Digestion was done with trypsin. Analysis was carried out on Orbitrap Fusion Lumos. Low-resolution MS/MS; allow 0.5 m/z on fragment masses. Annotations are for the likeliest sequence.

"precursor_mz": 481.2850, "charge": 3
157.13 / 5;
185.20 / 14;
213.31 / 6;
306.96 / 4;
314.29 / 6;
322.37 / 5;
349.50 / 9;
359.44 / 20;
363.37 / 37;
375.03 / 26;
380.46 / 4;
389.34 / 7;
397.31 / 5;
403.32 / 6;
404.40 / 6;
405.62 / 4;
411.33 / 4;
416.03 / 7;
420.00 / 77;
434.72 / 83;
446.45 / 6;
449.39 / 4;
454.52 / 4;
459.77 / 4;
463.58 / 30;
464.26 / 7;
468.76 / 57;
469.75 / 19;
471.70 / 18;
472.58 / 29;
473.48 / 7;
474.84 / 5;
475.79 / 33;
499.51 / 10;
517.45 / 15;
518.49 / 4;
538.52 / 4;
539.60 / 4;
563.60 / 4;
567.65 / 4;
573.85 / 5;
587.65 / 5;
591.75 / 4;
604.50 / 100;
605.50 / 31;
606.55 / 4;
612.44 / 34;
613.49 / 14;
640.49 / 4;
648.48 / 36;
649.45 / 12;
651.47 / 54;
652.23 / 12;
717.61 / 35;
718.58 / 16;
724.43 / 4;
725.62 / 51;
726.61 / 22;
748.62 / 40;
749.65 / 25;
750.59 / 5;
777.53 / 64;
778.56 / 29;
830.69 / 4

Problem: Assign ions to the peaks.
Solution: 446.45: y4, 517.45: y5 +A, 604.50: y6 +S, 717.61: y7 +I, 359.44: y7++, 830.69: y8 +I, 416.03: y8++, 612.44: b5, 725.62: b6 +I, 363.37: b6++, 420.00: b7++ +I, 463.58: b8++ +S, 563.60: b10++ +AE, 648.48: b12++ +GL, 518.49: y5 13C, 605.50: y6 13C, 613.49: b5 13C, 718.58: y7 13C, 726.61: b6 13C

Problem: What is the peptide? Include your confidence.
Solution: RVEINIISAEGLK
Conf.: 99%

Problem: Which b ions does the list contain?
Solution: b5, b6, b7, b8, b10 and b12.

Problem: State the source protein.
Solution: C2 domain-containing protein (SELMODRAFT_443351, D8S0M5), residues 5 to 17; the same sequence is also encoded elsewhere (other genes: 1).